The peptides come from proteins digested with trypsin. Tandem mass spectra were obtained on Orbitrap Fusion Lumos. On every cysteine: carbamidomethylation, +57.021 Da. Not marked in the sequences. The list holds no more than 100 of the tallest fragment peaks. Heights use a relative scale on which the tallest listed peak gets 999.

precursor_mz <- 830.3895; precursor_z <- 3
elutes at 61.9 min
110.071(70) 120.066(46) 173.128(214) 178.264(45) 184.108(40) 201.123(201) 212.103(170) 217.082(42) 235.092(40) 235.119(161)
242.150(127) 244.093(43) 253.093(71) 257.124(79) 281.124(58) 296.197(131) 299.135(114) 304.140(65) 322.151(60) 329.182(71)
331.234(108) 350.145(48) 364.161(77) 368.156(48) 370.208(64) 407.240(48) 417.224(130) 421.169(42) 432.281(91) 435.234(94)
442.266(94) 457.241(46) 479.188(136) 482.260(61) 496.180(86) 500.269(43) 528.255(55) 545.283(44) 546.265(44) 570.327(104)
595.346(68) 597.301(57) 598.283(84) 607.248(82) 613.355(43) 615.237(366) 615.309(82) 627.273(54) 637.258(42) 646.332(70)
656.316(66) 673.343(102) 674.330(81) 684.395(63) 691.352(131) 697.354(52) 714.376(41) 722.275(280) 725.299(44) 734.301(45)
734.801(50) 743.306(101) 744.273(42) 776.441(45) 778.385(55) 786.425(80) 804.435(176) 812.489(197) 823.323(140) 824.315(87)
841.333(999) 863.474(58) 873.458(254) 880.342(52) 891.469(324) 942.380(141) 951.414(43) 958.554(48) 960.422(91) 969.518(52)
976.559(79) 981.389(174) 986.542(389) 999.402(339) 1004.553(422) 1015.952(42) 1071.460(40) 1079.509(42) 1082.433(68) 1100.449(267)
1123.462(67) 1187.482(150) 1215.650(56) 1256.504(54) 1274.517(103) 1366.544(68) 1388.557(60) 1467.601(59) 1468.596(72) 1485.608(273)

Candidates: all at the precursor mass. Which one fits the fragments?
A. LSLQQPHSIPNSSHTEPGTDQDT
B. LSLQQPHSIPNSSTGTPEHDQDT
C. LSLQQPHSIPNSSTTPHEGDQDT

Option B: LSLQQPHSIPNSSTGTPEHDQDT.

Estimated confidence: 99%
Assignments: 120.066 -> y1; 235.092 -> y2; 615.237 -> y5; 744.273 -> y6; 841.333 -> y7; 421.169 -> y7++; 942.380 -> y8; 999.402 -> y9; 1100.449 -> y10; 1187.482 -> y11; 1274.517 -> y12; 1388.557 -> y13; 1485.608 -> y14; 743.306 -> y14++; 960.422 -> y18++; 201.123 -> b2; 442.266 -> b4; 570.327 -> b5; 804.435 -> b7; 891.469 -> b8; 1004.553 -> b9; 1215.650 -> b11; 217.082 -> y2-H2O; 823.323 -> y7-H2O; 981.389 -> y9-H2O; 1082.433 -> y10-H2O; 1256.504 -> y12-H2O; 1467.601 -> y14-H2O; 1468.596 -> y14-NH3; 734.301 -> y14-H2O++; 734.801 -> y14-NH3++; 951.414 -> y18-H2O++; 296.197 -> b3-H2O; 786.425 -> b7-H2O; 986.542 -> b9-H2O; 173.128 -> a2; 776.441 -> a7; 863.474 -> a8; 976.559 -> a9; 184.108 -> internal PN-CO; 212.103 -> internal PN; 235.119 -> internal PH; 242.150 -> internal LQ; 244.093 -> internal DQ; 253.093 -> internal HD; 257.124 -> internal QQ; 281.124 -> internal PNS-H2O; 299.135 -> internal PNS; 304.140 -> internal PHS-H2O; 322.151 -> internal PHS; 329.182 -> internal SLQ; 364.161 -> internal PEH; 370.208 -> internal LQQ; 435.234 -> internal PHSI; 457.241 -> internal SLQQ; 479.188 -> internal PEHD; 496.180 -> internal HDQD; 607.248 -> internal PEHDQ; 646.332 -> internal PHSIPN; 722.275 -> internal PEHDQD; 110.071 -> imm. H